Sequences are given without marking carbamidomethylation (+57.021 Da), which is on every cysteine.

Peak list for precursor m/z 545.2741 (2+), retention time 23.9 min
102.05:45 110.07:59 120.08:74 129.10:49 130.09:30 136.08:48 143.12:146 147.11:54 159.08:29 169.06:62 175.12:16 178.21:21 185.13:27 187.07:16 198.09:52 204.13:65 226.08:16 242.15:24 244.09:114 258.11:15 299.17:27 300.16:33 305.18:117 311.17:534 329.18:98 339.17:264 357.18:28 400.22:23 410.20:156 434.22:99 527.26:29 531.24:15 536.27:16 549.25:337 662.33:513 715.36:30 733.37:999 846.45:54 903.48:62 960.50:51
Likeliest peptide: EGGIALDETGK, 0.99
Chemical formula: C45H76N12O19; Theoretical neutral mass: 1088.5350 Da; Explained intensity: 77%; Bond coverage: 10 of 10; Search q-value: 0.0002; Precursor neutral mass: 1088.534 Da; Order taken from the database: none
Peak annotations:
m/z 102.05: a1
m/z 129.10: y1-18
m/z 130.09: y1-17
m/z 147.11: y1
m/z 159.08: a2
m/z 169.06: b2-18
m/z 185.13: int. IA
m/z 187.07: b2
m/z 204.13: y2
m/z 226.08: b3-18
m/z 242.15: int. GIA
m/z 244.09: b3
m/z 299.17: int. GGIA
m/z 300.16: int. ALD
m/z 305.18: y3
m/z 329.18: a4
m/z 339.17: b4-18
m/z 357.18: b4
m/z 410.20: b5-18
m/z 434.22: y4
m/z 531.24: y5-18
m/z 536.27: precursor-18^2
m/z 549.25: y5
m/z 662.33: y6
m/z 715.36: y7-18
m/z 733.37: y7
m/z 846.45: y8
m/z 903.48: y9
m/z 960.50: y10

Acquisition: Sample conditions: run type: standard; material: synthetic tryptic peptide pool. Fragmentation: HCD; instrument: Orbitrap Fusion ETD. Material: synthetic peptides.